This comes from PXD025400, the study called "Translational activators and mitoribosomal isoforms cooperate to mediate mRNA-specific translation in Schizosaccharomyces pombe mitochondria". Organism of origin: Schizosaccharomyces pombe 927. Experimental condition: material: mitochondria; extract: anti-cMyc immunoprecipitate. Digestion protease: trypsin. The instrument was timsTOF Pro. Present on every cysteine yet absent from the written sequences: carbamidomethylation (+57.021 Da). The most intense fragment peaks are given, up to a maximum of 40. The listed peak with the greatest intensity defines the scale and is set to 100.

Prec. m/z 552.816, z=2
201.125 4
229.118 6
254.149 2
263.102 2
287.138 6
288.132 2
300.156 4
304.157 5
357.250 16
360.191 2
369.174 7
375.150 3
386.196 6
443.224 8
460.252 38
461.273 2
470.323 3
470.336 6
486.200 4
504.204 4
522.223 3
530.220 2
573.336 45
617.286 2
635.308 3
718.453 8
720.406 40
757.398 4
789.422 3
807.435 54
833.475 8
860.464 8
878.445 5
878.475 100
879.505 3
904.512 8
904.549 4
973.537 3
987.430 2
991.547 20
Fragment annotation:
357.250: y3 +PLK
470.336: y4 +L
718.453: y6 +TF
833.475: y7 +D
904.512: y8 +A
991.547: y9 +S
201.125: b2 +IS
635.308: b6
973.537: y9-H2O
254.149: b3-H2O
369.174: b4-H2O
617.286: b6-H2O
Proposed sequence: ISADTFLPLK
Chance of being right: 0.99
Mods: none
Bonds covered: 6 of 9
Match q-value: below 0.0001
Source protein: Signal peptidase complex subunit 2 (spc2, Q9UTQ9)
Measured neutral mass: 1103.617 Da
Residues whose order the peaks leave open: T5-F6, P8-K10